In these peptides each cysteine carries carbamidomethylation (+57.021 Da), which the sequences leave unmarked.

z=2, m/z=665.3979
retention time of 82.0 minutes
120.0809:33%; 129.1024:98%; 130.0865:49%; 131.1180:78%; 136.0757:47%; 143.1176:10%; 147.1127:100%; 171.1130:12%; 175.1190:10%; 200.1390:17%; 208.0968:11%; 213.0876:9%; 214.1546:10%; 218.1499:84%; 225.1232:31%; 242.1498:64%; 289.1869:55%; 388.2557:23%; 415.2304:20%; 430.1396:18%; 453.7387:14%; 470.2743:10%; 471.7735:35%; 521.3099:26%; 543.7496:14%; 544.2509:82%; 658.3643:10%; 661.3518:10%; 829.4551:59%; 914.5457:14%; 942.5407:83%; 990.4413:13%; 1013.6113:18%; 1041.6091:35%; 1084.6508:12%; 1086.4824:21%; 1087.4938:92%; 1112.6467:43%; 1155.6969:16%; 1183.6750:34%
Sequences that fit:
* (+42.01)-ALSRPVYIVAAK - 99%
PTMs: acetylation on the N-terminus
Elemental formula: C62H104N16O16
Monoisotopic mass: 1328.7816 Da
Matched intensity: 67%
Bonds covered: 6 of 11
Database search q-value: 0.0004
Protein match: Uncharacterized protein (NEMVEDRAFT_v1g188937, A7SEN0)
Species: Nematostella vectensis
Order taken from the database: A1-R4, P5-Y7
Peaks accounted for:
  147.1127 y1
  218.1499 y2
  289.1869 y3
  388.2557 y4
  470.2743 b4
  829.4551 b7
  415.2304 b7++
  942.5407 b8
  471.7735 b8++
  1041.6091 b9
  521.3099 b9++
  1112.6467 b10
  1183.6750 b11
  129.1024 y1-H2O
  130.0865 y1-NH3
  200.1390 y2-H2O
  914.5457 a8
  1013.6113 a9
  1084.6508 a10
  143.1176 int VA-CO
  171.1130 int VA
  242.1498 int VAA
  136.0757 imm Y

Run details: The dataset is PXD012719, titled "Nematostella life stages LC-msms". Source species: Nematostella vectensis. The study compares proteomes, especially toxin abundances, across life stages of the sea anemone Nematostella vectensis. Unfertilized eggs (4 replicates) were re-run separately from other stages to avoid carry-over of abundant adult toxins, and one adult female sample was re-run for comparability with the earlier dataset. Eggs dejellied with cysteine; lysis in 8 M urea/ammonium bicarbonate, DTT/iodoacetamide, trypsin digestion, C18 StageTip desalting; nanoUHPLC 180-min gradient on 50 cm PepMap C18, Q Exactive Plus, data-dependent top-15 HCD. Protease for the digest: trypsin. Precursor fragmentation: HCD.